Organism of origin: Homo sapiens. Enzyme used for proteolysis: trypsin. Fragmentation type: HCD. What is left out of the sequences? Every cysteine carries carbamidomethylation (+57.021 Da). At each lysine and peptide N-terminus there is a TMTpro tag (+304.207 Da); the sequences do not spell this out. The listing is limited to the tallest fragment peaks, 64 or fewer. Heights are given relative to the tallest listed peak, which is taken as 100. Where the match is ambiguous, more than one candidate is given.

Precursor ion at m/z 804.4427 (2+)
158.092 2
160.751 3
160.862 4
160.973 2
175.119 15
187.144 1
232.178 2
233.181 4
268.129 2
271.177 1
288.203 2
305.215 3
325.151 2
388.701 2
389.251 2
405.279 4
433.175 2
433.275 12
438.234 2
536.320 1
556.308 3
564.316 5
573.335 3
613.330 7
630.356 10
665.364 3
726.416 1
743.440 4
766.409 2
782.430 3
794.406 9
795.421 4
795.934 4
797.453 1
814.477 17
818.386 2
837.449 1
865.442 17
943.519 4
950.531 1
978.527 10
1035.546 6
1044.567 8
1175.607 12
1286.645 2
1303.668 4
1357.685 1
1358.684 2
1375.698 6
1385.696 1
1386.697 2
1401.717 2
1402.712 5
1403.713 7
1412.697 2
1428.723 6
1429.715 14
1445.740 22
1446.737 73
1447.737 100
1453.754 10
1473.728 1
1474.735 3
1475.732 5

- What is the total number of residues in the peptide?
  12 residues long.

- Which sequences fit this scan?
  QMTEAIGPSTIR
Confidence: near certain

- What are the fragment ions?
  158.092 is y1-17, 175.119 is y1, 271.177 is y2-17, 288.203 is y2, 305.215 is cleaved tag, 389.251 is y3, 405.279 is a1, 433.175 is MTEA internal, 433.275 is b1, 536.320 is a2, 556.308 is y5-17, 564.316 is b2, 573.335 is y5, 613.330 is y6-17, 630.356 is y6, 665.364 is b3, 726.416 is y7-17, 743.440 is y7, 766.409 is a4, 794.406 is b4, 795.934 is parent-17^2, 797.453 is y8-17, 814.477 is y8, 837.449 is a5, 865.442 is b5, 943.519 is y9, 950.531 is a6, 978.527 is b6, 1035.546 is b7, 1044.567 is y10, 1175.607 is y11, 1303.668 is b10-17

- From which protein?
  Major vault protein (MVP, Q14764), residues 797 to 808.

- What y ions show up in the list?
  y1, y2, y3, y5, y6, y7, y8, y9, y10 and y11.